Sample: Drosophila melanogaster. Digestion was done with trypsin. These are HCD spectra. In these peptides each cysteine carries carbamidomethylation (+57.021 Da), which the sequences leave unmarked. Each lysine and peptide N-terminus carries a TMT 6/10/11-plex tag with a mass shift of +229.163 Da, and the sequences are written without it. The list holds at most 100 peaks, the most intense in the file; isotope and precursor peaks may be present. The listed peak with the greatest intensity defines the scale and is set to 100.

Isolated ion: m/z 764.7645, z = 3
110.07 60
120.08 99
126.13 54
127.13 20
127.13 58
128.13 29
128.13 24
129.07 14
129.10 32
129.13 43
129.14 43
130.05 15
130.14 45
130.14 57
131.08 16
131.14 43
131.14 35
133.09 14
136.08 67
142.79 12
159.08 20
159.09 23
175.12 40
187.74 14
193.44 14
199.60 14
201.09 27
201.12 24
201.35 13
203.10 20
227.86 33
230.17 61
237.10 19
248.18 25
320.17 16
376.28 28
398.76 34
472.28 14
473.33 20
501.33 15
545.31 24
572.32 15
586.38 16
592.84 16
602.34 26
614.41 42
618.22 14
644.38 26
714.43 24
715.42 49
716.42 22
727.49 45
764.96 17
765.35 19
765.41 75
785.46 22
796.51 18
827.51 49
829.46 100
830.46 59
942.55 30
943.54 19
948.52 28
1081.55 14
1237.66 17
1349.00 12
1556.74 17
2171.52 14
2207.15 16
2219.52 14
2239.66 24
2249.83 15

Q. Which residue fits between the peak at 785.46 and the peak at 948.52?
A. For a gap of 163.06, the match is tyrosine (Y), with residue mass 163.06.

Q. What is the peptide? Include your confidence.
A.
1) SVEVANIIFAAYEAIIRSP (prob. 99%)

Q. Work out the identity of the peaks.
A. 120.08 is imm(F), 126.13 is reporter ion, 127.13 is reporter ion, 127.13 is reporter ion, 128.13 is reporter ion, 128.13 is reporter ion, 129.13 is reporter ion, 129.14 is reporter ion, 130.14 is reporter ion, 130.14 is reporter ion, 131.14 is reporter ion, 131.14 is reporter ion, 136.08 is imm(Y), 203.10 is y2, 230.17 is intact tag, 545.31 is b3, 644.38 is b4, 715.42 is b5, 716.42 is b5 iso1, 785.46 is y7, 829.46 is b6, 830.46 is b6 iso1, 942.55 is b7, 943.54 is b7 iso1, 948.52 is y8, 1237.66 is y11

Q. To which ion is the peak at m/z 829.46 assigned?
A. m/z 829.46: b6, the first 6 residues (SVEVAN), charge 1+.

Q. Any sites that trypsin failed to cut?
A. 1 (after R17).

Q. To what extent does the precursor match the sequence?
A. That is an error of -0.5 ppm, since the calculated m/z is 764.7649.